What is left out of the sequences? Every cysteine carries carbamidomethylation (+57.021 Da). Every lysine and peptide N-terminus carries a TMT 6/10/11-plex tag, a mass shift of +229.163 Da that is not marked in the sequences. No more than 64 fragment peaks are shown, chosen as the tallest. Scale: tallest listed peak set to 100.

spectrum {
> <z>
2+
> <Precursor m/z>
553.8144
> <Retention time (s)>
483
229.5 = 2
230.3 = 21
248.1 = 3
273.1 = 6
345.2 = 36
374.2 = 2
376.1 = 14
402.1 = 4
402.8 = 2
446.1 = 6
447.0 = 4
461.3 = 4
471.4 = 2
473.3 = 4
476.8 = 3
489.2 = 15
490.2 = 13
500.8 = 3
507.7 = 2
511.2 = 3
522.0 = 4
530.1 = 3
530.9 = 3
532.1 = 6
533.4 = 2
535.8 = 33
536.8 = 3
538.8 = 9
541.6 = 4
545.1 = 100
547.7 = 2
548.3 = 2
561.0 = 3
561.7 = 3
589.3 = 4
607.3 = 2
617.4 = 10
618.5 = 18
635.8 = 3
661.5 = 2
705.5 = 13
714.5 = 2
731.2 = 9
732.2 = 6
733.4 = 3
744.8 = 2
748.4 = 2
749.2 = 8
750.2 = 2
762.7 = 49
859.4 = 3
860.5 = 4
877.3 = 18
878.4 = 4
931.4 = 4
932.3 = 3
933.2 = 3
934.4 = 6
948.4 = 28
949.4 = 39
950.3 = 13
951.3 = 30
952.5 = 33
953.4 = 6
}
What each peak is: 345.2 (b1), 374.2 (a2), 376.1 (y1), 402.1 (b2), 461.3 (a3), 473.3 (y2-NH3), 489.2 (b3), 545.1 (p-H2O(2+)), 617.4 (b5), 618.5 (y4), 705.5 (y5), 731.2 (b6), 762.7 (y6)
Sequence: DGSGANK
Probability correct: 99%
Molecular formula: C40[13C]8H81N11[15N]2O16
Precursor error: +0.8 ppm
Share of listed intensity explained: 42%
Cleavages seen: 5 of 6
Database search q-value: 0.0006
Taxon: Mus musculus
Observed mass: 1105.614 Da
Order not fixed by the main ion series: G4-A5

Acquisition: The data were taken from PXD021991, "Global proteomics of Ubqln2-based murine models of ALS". The study covers Homo sapiens and Mus musculus. Sample conditions: material: hippocampus; tmt channels: Ubqln2 knockout and wild type littermates mixed; method: TMT10-plex SPS-MS3, Orbitrap Fusion; fraction: 11. Cleaved with trypsin. Fragmented using CID. Low-resolution MS/MS; allow 0.5 m/z on fragment masses.